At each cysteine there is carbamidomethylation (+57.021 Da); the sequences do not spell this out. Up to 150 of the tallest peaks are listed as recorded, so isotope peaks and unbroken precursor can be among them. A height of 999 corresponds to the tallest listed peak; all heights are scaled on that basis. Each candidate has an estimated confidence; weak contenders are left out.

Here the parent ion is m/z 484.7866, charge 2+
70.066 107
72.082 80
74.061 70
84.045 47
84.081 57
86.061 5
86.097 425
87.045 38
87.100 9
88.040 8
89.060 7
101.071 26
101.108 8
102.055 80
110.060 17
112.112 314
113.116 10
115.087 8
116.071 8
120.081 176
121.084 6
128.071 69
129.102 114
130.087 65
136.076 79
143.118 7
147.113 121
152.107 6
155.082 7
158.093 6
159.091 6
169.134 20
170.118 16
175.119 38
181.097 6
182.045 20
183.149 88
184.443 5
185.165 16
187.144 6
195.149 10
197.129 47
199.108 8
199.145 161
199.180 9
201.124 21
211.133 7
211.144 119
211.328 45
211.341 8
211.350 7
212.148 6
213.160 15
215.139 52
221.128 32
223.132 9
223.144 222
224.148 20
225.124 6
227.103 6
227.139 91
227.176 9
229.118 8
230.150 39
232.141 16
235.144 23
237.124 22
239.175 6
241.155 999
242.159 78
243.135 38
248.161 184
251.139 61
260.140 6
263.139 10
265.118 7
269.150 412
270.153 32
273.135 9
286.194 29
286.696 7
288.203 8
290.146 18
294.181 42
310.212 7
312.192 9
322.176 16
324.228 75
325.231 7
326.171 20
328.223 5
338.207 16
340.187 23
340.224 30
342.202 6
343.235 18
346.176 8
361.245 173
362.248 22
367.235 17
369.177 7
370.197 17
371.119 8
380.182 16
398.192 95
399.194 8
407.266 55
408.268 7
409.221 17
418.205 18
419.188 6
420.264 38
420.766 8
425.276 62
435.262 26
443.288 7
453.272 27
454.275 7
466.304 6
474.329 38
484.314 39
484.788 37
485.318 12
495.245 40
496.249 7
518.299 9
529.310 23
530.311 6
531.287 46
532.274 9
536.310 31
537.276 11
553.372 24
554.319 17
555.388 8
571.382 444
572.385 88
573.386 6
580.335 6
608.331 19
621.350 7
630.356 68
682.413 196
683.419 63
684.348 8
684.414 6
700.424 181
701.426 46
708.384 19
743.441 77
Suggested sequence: [Delta:H(2)C(2)]-ELEPILTK, likely, 70%; or none of these, long shot, 30%
Peak annotations: 70.066 P immonium | 74.061 T immonium | 84.045 E-18 immonium | 84.081 K-17 immonium | 86.097 L/I immonium | 87.100 L/I immonium iso1 | 101.108 K immonium | 102.055 E immonium | 128.071 a1 | 129.102 y1-18 | 130.087 y1-17 | 147.113 y1 | 183.149 int PI-28 | 187.144 int LT-28 | 197.129 int LT-18 | 199.108 int EP-28 | 199.180 int IL-28 | 211.144 int PI | 215.139 int LT | 225.124 int LE-18 | 227.103 int EP | 227.176 int IL | 230.150 y2-18 | 241.155 a2 | 242.159 a2 iso1 | 243.135 int LE | 248.161 y2 | 251.139 b2-18 | 269.150 b2 | 270.153 b2 iso1 | 286.194 y5^2+ | 286.696 y5^2+ iso1 | 310.212 int ILT-18 | 322.176 int LEP-18 | 324.228 int PIL | 325.231 int PIL iso1 | 328.223 int ILT | 340.187 int LEP | 342.202 y6-17^2+ | 343.235 y3-18 | 361.245 y3 | 362.248 y3 iso1 | 370.197 a3 | 380.182 b3-18 | 398.192 b3 | 399.194 b3 iso1 | 425.276 int PILT | 453.272 int LEPI | 454.275 int LEPI iso1 | 474.329 y4 | 484.788 p^2+ | 495.245 b4 | 496.249 b4 iso1 | 553.372 y5-18 | 571.382 y5 | 572.385 y5 iso1 | 573.386 y5 iso2 | 580.335 a5 | 608.331 b5 | 682.413 y6-18 | 683.419 y6-18 iso1 | 700.424 y6 | 701.426 y6 iso1

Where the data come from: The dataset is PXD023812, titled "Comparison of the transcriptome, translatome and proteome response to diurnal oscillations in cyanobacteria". The sample was obtained from Synechocystis sp. PCC 6803 substr. GT-I. Sample conditions: strain: PCC 6803 substrain GT-I; material: cells; medium: BG-11; setting: turbidostat photobioreactor, artificial day-night light regime, 7% CO2. Cleavage enzyme: trypsin. The measurements used Q Exactive HF as the mass spectrometer and HCD for fragmentation.